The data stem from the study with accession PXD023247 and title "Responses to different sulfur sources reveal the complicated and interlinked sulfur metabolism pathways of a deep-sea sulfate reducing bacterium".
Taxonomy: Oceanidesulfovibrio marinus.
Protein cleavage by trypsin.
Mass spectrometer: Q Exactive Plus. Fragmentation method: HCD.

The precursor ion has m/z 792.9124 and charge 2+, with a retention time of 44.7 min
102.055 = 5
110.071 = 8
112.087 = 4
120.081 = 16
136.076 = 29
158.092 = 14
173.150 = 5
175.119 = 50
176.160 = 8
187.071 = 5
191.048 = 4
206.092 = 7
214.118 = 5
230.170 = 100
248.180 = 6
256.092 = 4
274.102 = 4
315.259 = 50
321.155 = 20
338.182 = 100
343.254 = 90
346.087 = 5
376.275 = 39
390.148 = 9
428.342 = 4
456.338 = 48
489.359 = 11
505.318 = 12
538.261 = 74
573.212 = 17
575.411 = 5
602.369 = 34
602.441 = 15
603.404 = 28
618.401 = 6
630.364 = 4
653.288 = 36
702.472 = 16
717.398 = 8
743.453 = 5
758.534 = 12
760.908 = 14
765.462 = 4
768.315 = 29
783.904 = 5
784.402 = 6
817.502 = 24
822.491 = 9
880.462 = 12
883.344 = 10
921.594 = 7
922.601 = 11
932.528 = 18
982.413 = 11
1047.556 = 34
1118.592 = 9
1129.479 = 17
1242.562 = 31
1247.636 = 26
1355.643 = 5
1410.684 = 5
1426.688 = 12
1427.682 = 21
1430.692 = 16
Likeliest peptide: (tmt)-ILFVDDDAEYR (very strong)
Calculated mass: 1583.8034 Da
Mass error: +4.3 ppm
Share of listed intensity explained: 73%
Bonds covered: 10 of 10
Measured neutral mass: 1583.810 Da
Peak labels:
ion	m/z
whole tag	230.170
y2	338.182
b1	343.254
y4	538.261
y1	175.119
a1	315.259
b2	456.338
y5	653.288
b7	1047.556
y10	1242.562
immonium Y	136.076
y6	768.315
b3	603.404
b9	1247.636
b5	817.502
y2-17	321.155
b6	932.528
y9	1129.479
immonium F	120.081
b4	702.472
y1-17	158.092
y8	982.413
y7	883.344
b8	1118.592
precursor-17^2	784.402
a3	575.411
int(DDD)	346.087
int(DA)	187.071
precursor-18^2	783.904
immonium E	102.055
a2	428.342
immonium R-17	112.087